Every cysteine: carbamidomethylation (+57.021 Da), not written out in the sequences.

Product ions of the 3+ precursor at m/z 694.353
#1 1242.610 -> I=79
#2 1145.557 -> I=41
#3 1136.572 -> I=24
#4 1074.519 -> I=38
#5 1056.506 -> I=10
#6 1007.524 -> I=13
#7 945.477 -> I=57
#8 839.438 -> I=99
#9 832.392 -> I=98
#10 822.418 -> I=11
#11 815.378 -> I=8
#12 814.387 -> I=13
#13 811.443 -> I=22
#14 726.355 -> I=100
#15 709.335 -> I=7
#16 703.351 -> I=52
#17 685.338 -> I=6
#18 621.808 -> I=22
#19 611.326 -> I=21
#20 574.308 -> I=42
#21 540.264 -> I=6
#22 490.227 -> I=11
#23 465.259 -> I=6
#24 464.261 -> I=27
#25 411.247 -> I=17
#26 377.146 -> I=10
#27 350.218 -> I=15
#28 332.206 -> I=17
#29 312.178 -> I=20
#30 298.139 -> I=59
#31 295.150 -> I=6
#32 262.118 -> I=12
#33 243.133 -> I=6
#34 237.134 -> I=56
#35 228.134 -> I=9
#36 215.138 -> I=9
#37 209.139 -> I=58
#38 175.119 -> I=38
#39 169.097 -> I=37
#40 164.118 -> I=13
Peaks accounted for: y1 +R (175.12), y2 +H (312.18), y3 +V (411.25), y4 +Y (574.31), y5 +E (703.35), y6 +E (832.39), y7 +I (945.48), y8 +E (1074.52), y9 +A (1145.56), y10 +P (1242.61), y10++ (621.81), b2 +HV (237.13), b3 +I (350.22), b4 +N (464.26), b5 +F (611.33), b6 +D (726.36), b7 +L (839.44), b9 +PA (1007.52), b10 +E (1136.57), y2-NH3 (295.15), y5-H2O (685.34), y6-H2O (814.39), y8-H2O (1056.51), b3-H2O (332.21), b6-NH3 (709.34), b7-NH3 (822.42), a2 (209.14), a7 (811.44), PA internal (169.10), EI-CO internal (215.14), IN internal (228.13), EI internal (243.13), NF internal (262.12), PAE internal (298.14), NFD internal (377.15), INFD internal (490.23), PAEIE internal (540.26)
Putative peptide: HVINFDLPAEIEEYVHR [very high]
PTMs: none
Chemical formula: C95H141N25O28
Explained intensity: 98%
Backbone bonds with an ion: 15 of 16

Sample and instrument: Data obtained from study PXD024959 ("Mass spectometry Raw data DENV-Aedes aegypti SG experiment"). Species in the dataset: Aedes aegypti and Dengue virus. The study looks for Aedes aegypti salivary gland proteins that bind dengue virus particles. Sucrose-purified DENV2 virions were incubated with or without salivary gland extract, re-purified on a sucrose gradient and analysed by LC-MS/MS in three biological replicates. Candidate binders were then tested by RNAi in cells and mosquitoes. Peptides were generated by digestion with trypsin.